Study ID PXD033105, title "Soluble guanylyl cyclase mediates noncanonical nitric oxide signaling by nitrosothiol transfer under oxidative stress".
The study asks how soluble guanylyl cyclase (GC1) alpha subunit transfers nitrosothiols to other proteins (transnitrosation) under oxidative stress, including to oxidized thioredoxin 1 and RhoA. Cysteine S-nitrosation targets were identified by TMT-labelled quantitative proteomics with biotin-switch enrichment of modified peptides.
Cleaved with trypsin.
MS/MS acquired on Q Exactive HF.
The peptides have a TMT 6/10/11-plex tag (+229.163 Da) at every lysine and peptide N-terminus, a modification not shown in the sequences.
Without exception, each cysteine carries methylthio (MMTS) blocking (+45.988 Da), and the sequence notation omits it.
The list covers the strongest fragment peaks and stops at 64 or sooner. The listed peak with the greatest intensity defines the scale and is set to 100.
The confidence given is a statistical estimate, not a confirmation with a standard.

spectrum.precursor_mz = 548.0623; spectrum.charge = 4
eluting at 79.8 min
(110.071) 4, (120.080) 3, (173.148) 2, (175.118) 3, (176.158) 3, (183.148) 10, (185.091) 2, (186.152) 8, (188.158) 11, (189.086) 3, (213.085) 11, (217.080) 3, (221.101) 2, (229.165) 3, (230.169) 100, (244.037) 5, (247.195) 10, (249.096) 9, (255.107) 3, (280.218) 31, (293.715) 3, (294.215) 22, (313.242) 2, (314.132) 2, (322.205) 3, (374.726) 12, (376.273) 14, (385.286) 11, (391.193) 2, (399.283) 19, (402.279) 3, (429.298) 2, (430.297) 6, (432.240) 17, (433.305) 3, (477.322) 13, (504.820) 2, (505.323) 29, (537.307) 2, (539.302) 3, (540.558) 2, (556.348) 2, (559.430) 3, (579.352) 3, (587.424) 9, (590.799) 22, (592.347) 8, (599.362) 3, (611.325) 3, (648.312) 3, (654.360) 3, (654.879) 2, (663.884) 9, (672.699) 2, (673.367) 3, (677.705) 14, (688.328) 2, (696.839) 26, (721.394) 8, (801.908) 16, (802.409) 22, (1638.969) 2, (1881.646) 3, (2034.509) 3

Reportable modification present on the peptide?
No, nothing to report.

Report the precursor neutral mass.
2188.220 Da, the result of (m/z minus 1.00728) times 4.

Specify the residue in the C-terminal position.
Residue: lysine (K).

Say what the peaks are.
185.091 -> int. PD-CO | 189.086 -> int. TS | 213.085 -> int. PD | 217.080 -> int. DT | 230.169 -> cleaved tag | 294.215 -> b1++ | 314.132 -> int. PDT | 374.726 -> y4++ | 376.273 -> y1 | 399.283 -> b3++ | 432.240 -> y5++ | 477.322 -> y2 | 505.323 -> b5++ | 559.430 -> a1 | 587.424 -> b1 | 590.799 -> y8++ | 592.347 -> y3 | 599.362 -> b7++ | 648.312 -> y9++ | 654.879 -> b8-H2O++ | 663.884 -> b8++ | 688.328 -> y10-NH3++ | 696.839 -> y10++ | 721.394 -> b9++ | 801.908 -> y12++ | 802.409 -> y12++ M+1

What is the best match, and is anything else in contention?
  KPLPDTSEDRDTK: 0.99

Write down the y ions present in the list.
y1, y2, y3, y4, y5, y8, y9, y10 and y12.

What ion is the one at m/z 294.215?
The peak at m/z 294.215 comes from b1++, that is, the first residue (K), charge 2+.

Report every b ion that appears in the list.
b1, b3, b5, b7, b8 and b9.

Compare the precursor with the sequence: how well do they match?
The m/z should be 548.0650 in theory, so the error is -4.9 ppm.